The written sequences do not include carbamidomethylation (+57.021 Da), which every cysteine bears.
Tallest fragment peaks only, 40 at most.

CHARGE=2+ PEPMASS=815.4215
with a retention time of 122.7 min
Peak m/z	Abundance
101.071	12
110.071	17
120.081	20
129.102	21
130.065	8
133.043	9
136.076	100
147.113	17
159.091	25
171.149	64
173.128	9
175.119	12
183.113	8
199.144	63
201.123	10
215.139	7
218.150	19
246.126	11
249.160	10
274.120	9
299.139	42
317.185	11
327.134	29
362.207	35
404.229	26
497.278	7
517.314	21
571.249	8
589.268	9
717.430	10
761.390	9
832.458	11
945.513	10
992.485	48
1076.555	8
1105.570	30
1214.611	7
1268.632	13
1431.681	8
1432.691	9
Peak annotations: immonium Y 136.076, a2 171.149, b2 199.144, y8 992.485, int YY-CO 299.139, b3 362.207, y9 1105.570, int YY 327.134, y3 404.229, immonium W 159.091, y1-H2O 129.102, y4 517.314, y2 218.150, y1 147.113, y10 1268.632, int IC-CO 246.126, y7 832.458, y6 717.430, y2-NH3 201.123, immonium C(cam) 133.043, int IC 274.120
Top hit: VVYYICDTVLWAK
Confidence in the match: 99%
Runners-up: none close
Mods: only the fixed ones
Precursor error: +0.7 ppm
Matched intensity: 76%
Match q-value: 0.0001
Organism: Mus musculus
Residues whose order the peaks leave open: T8-V9

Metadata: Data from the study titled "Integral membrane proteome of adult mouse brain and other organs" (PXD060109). Sample organism: Mus musculus. Sample conditions: genotype: wild type; material: intestine; extract: integral membrane fraction (carbonate-extracted); time: adult. Proteins were subjected to digestion with trypsin.